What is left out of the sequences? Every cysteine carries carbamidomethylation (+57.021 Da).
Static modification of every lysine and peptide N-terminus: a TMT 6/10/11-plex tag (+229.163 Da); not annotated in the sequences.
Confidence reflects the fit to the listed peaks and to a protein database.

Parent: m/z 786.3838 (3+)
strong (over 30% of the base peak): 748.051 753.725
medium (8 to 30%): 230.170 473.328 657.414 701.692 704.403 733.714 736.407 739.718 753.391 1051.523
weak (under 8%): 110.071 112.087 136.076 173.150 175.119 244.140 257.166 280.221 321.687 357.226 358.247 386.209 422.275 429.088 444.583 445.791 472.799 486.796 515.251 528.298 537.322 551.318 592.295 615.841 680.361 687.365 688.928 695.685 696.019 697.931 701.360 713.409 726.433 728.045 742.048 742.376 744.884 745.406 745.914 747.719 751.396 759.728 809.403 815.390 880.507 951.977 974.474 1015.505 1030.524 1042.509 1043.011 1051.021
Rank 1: KQQEEEEEEERLS[Phospho]R (prob. 99%)
Formula: C88[13C]8H160N25[15N]2O39P
Precursor mass error: -0.8 ppm
Observed mass: 2356.130 Da
Matched peaks: 112.087 [immonium R-17]; 175.119 [y1]; 230.170 [whole tag]; 244.140 [y2-98]; 257.166 [y4-98^2+]; 321.687 [y5-98^2+]; 357.226 [y3-98]; 358.247 [b2^2+]; 386.209 [y6-98^2+]; 422.275 [b3^2+]; 486.796 [b4^2+]; 515.251 [y8-98^2+]; 551.318 [b5^2+]; 615.841 [b6^2+]; 680.361 [b7^2+]; 744.884 [b8^2+]; 753.725 [parent-98^3+]; 809.403 [b9^2+]; 951.977 [b11^2+]

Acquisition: Organism(s): Rattus norvegicus. Conditions of this sample: strain: INS-1E; material: cell lysate; medium: Krebs-Ringer bicarbonate HEPES buffer; extract: TiO2 phosphopeptide-enriched; multiplexed conditions: high glucose 16.7 mM and low glucose 2.5 mM at 5, 30 and 60 min. Proteolysis: trypsin. Measurements were performed with LTQ Orbitrap Elite as the instrument.